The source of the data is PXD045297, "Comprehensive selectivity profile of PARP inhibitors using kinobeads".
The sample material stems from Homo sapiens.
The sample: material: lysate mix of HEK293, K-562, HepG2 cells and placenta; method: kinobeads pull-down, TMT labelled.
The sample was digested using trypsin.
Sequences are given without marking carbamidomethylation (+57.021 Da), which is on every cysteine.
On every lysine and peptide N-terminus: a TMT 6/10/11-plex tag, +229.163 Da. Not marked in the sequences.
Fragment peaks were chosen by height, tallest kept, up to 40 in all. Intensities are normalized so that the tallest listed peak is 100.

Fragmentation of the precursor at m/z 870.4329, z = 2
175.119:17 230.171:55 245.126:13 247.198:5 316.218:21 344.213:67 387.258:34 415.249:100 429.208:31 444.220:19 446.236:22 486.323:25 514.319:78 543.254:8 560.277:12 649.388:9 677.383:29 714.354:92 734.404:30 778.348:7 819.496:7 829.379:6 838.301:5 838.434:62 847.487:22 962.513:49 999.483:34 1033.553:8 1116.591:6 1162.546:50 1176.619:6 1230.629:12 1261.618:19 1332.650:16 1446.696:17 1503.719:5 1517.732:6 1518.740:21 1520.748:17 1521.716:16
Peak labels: {"175.12": "y1", "446.24": "y4", "560.28": "y5", "778.35": "y7", "344.21": "b1", "415.25": "b2", "514.32": "b3", "677.38": "b4", "734.40": "b5", "847.49": "b6", "962.51": "b7", "1033.55": "b8", "245.13": "y2-NH3", "429.21": "y4-NH3", "543.25": "y5-NH3", "714.35": "y7-CH4SO", "829.38": "y8-CH4SO", "999.48": "y10-CH4SO", "1162.55": "y11-CH4SO", "1261.62": "y12-CH4SO", "1332.65": "y13-CH4SO", "1116.59": "b9-CH4SO", "1230.63": "b10-CH4SO", "316.22": "a1", "387.26": "a2", "486.32": "a3", "649.39": "a4", "819.50": "a6", "838.43": "precursor-CH4SO++", "230.17": "intact tag"}
Assignment: NAVYGIDAM(+15.99)NPSSR (very high)
Formula: C70[13C]4H119N20[15N]O25S; Bond coverage: 11 of 13; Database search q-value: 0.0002; Measured neutral mass: 1738.851 Da